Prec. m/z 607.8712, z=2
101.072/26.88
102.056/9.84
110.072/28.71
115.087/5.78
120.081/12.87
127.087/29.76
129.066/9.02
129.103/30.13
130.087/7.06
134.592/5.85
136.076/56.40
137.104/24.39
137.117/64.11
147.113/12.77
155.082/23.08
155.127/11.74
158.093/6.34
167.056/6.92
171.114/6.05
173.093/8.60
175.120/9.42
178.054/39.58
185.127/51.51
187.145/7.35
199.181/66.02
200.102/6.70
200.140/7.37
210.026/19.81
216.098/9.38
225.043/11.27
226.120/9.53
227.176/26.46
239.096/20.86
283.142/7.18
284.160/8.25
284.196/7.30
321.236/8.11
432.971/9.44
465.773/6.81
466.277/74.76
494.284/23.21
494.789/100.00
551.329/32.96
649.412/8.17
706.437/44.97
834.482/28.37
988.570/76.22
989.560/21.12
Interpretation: ILGPQGNTIK[Label:13C(6)15N(2)]R[Label:13C(6)15N(4)] (0.99)
PTMs: a heavy SILAC label on K10 and a heavy SILAC label on R11
Share of listed intensity explained: 56%
Backbone bonds with an ion: 8 of 10
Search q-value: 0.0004
Protein match: KH domain-containing, RNA-binding, signal transduction-associated protein 1 (KHDRBS1, Q07666)
Observed mass: 1213.728 Da
Stretches of unproven order: N7-I9
Peak identities:
101.072/26.88 "Q immonium"
102.056/9.84 "unassigned"
110.072/28.71 "unassigned"
115.087/5.78 "unassigned"
120.081/12.87 "unassigned"
127.087/29.76 "internal GP-CO"
129.066/9.02 "unassigned"
129.103/30.13 "unassigned"
130.087/7.06 "unassigned"
134.592/5.85 "unassigned"
136.076/56.40 "unassigned"
137.104/24.39 "unassigned"
137.117/64.11 "unassigned"
147.113/12.77 "unassigned"
155.082/23.08 "internal GP"
155.127/11.74 "unassigned"
158.093/6.34 "unassigned"
167.056/6.92 "unassigned"
171.114/6.05 "internal LG"
173.093/8.60 "unassigned"
175.120/9.42 "unassigned"
178.054/39.58 "unassigned"
185.127/51.51 "y1"
187.145/7.35 "unassigned"
199.181/66.02 "a2"
200.102/6.70 "unassigned"
200.140/7.37 "unassigned"
210.026/19.81 "unassigned"
216.098/9.38 "internal NT"
225.043/11.27 "unassigned"
226.120/9.53 "internal PQ"
227.176/26.46 "b2"
239.096/20.86 "unassigned"
283.142/7.18 "internal GPQ"
284.160/8.25 "unassigned"
284.196/7.30 "b3"
321.236/8.11 "y2"
432.971/9.44 "unassigned"
465.773/6.81 "unassigned"
466.277/74.76 "y8(2+)"
494.284/23.21 "unassigned"
494.789/100.00 "y9(2+)"
551.329/32.96 "y10(2+)"
649.412/8.17 "y5"
706.437/44.97 "y6"
834.482/28.37 "y7"
988.570/76.22 "y9"
989.560/21.12 "unassigned"

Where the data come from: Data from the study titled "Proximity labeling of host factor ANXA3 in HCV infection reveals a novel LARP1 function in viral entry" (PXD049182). Sample conditions: organism: Homo sapiens; hepatitis C virus; strain: Huh7.5; material: cell lysate streptavidin pull-down; extract: biotinylated proteins, streptavidin enrichment, in-gel trypsin digest. The proteins had been digested by trypsin. Data were collected with HCD fragmentation on Q Exactive.